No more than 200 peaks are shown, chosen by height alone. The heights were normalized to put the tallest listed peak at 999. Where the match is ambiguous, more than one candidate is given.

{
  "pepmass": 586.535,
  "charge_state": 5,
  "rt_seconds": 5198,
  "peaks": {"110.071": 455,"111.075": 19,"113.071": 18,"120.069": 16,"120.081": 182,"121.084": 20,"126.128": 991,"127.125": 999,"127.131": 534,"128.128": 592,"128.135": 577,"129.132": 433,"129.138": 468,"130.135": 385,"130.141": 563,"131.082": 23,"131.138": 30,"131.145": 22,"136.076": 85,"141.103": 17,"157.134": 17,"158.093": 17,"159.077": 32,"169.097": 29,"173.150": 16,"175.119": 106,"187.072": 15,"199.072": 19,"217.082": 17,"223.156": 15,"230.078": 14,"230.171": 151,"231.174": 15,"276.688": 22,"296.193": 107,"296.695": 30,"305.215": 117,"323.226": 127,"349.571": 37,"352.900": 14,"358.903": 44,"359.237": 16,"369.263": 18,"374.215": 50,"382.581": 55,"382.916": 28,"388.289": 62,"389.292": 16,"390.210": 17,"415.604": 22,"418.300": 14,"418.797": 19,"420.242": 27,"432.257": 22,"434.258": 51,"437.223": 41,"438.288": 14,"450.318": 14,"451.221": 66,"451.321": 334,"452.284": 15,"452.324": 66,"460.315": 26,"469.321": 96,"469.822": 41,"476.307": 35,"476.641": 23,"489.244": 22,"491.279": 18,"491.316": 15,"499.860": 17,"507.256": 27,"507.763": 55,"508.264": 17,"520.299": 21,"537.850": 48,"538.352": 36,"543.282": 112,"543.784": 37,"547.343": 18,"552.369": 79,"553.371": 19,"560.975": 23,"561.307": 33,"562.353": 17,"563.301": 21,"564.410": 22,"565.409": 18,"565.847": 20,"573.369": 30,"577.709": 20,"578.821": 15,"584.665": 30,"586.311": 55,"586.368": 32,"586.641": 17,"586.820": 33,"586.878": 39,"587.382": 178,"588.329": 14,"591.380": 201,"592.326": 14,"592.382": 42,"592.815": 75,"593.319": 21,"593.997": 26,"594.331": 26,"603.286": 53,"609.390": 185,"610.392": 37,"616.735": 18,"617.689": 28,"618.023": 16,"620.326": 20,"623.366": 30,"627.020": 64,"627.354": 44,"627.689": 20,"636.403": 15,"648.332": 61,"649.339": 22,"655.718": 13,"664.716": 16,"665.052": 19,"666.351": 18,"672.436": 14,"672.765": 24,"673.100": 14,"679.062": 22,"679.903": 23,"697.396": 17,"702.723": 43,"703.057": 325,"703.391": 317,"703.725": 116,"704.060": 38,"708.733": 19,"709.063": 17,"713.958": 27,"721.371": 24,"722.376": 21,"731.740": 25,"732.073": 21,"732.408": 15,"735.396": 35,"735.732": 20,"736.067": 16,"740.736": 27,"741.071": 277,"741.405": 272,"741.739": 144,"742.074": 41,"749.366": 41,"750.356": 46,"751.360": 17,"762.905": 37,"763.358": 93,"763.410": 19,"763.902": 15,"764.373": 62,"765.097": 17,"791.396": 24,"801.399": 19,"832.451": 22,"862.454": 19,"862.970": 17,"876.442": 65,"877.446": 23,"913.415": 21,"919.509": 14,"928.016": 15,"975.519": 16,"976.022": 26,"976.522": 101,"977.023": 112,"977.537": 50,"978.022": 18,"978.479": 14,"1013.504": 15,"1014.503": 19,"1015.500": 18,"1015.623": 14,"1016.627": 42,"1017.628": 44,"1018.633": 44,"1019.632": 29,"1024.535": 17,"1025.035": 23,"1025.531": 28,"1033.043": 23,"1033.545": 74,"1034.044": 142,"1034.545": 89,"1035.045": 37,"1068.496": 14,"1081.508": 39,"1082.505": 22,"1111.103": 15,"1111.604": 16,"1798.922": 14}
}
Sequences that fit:
#1 [+304.2071]-EEGELDK[+304.2071]DRVVIDNVGTK[+304.2071]: almost certain
PTMs: a TMTpro tag on the N-terminus, a TMTpro tag on K7 and a TMTpro tag on K18; Formula: C108[13C]21H217N27[15N]6O42; Explained intensity: 62%; Cleavages seen: 15 of 17; Protein: Titin (TTN, Q8WZ42)
Fragment matches:
126.128 reporter ion
127.125 reporter ion
127.131 reporter ion
128.128 reporter ion
128.135 reporter ion
129.132 reporter ion
129.138 reporter ion
130.135 reporter ion
130.141 reporter ion
131.138 reporter ion
131.145 reporter ion
276.688 y2++
296.193 y3-H2O++
296.695 y3-H2O++ isotope
305.215 whole tag
434.258 b1
451.321 y1
452.324 y1 isotope
552.369 y2
553.371 y2 isotope
560.975 b9+++
561.307 b9+++ isotope
563.301 b2
591.380 y3-H2O
592.326 a3
592.382 y3-H2O isotope
593.997 b10+++
594.331 b10+++ isotope
609.390 y3
610.392 y3 isotope
620.326 b3
627.020 b11+++
627.354 b11+++ isotope
627.689 b11+++ 2nd isotope
664.716 b12+++
665.052 b12+++ isotope
703.057 b13+++
703.391 b13+++ isotope
703.725 b13+++ 2nd isotope
704.060 b13+++ 3rd isotope
721.371 a4
722.376 a4 isotope
741.071 b14+++
741.405 b14+++ isotope
741.739 b14+++ 2nd isotope
742.074 b14+++ 3rd isotope
749.366 b4
762.905 b8++
763.410 b8++ isotope
832.451 b9-NH3++
862.454 b5
1111.103 b14++
1111.604 b14++ isotope

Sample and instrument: The specimen is from Homo sapiens. Peptides were generated by digestion with trypsin. Run on Orbitrap Exploris 480, fragmented with HCD.